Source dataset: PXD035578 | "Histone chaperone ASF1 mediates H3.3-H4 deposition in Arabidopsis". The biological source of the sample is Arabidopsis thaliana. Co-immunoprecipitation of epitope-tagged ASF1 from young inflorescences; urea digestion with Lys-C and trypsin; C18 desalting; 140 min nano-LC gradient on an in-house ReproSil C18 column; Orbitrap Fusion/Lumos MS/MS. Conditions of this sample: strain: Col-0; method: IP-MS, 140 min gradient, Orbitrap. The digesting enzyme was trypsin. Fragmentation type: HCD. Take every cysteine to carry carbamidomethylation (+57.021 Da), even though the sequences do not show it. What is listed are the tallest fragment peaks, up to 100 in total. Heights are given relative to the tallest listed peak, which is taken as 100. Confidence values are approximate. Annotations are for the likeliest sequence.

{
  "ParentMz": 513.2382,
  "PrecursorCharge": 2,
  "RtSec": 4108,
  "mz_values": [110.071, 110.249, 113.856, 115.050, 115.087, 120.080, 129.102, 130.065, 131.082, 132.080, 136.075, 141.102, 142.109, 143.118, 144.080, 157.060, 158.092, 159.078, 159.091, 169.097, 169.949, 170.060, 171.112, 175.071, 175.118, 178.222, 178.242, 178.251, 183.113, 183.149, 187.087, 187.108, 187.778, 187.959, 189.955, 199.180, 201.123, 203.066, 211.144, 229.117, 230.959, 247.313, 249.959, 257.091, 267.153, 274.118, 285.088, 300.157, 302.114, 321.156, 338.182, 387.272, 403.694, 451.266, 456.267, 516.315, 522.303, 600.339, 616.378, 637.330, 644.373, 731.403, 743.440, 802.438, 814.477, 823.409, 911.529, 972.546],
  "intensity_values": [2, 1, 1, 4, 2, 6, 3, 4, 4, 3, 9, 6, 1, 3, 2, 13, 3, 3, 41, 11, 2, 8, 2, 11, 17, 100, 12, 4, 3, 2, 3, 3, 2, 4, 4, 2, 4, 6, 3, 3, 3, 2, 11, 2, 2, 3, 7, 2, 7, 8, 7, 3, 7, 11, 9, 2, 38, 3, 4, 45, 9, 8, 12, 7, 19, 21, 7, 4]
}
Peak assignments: 175.118 (y(1)+ +R), 338.182 (y(2)+ +Y), 451.266 (y(3)+ +L), 522.303 (y(4)+ +A), 637.330 (y(5)+ +D), 823.409 (y(6)+ +W), 203.066 (b(2)+ +SD), 158.092 (y(1)-NH3+), 321.156 (y(2)-NH3+), 403.694 (y(6)-NH3++), 175.071 (a(2)+), 300.157 (int. DAL), 136.075 (Imm-Y), 159.091 (Imm-W)
Best match: SDWDALYR
Estimated probability: 99%
Modifications: none
Intensity explained: 39%
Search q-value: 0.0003
Precursor neutral mass: 1024.462 Da
Another precursor seems to contribute: IPAVQELVR [z=2] - 211.144 (b(2)+), 387.272 (y(3)+), 516.315 (y(4)+), 644.373 (y(5)+), 743.440 (y(6)+), 814.477 (y(7)+), 911.529 (y(8)+)